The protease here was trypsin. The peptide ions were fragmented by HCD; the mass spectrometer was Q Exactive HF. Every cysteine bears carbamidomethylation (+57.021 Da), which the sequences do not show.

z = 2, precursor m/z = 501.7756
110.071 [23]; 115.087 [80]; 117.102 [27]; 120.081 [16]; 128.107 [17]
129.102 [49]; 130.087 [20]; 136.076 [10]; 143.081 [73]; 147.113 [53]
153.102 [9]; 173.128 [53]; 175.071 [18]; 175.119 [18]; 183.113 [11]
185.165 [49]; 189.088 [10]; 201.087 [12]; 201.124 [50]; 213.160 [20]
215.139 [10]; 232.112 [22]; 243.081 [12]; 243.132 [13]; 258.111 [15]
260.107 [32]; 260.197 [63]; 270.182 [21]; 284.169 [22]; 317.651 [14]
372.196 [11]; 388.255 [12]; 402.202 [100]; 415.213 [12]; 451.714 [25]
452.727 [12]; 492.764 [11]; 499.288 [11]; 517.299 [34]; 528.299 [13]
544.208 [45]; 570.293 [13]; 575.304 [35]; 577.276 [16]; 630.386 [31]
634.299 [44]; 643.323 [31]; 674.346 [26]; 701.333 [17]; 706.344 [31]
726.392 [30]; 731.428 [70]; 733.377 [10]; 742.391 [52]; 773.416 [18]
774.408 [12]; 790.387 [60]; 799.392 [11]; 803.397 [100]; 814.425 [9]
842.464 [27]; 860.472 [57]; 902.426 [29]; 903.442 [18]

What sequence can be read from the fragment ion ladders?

Charge 2+ and m/z 501.7756 put the neutral mass of the precursor at 1001.537 Da.

y series, read from the C-terminus, beginning at water plus a proton (19.018):
y1 147.113: +128.095 = K
y2 260.197: +113.084 = L/I
y3 388.255: +128.058 = Q
y4 517.299: +129.044 = E
y5 630.386: +113.087 = L/I
y6 731.428: +101.042 = T
y7 860.472: +129.044 = E
Last y -> MH+ (whole peptide): 142.07 = a mass that would fit A + A

These singly charged ions give only part of the sequence: <142.07>ETLEQLK. L stands for leucine or isoleucine, which have the same mass.

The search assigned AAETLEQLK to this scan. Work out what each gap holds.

AA weighs 142.074, for the gap of 142.07.
Total: 1001.539 Da calculated, 1001.537 Da from the precursor.

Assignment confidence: 0.99
Identified fragments:
m/z 115.087: a2
m/z 129.102: y1-H2O
m/z 130.087: y1-NH3
m/z 143.081: b2
m/z 147.113: y1
m/z 260.197: y2
m/z 388.255: y3
m/z 499.288: y4-H2O
m/z 517.299: y4
m/z 630.386: y5
m/z 731.428: y6
m/z 842.464: y7-H2O
m/z 860.472: y7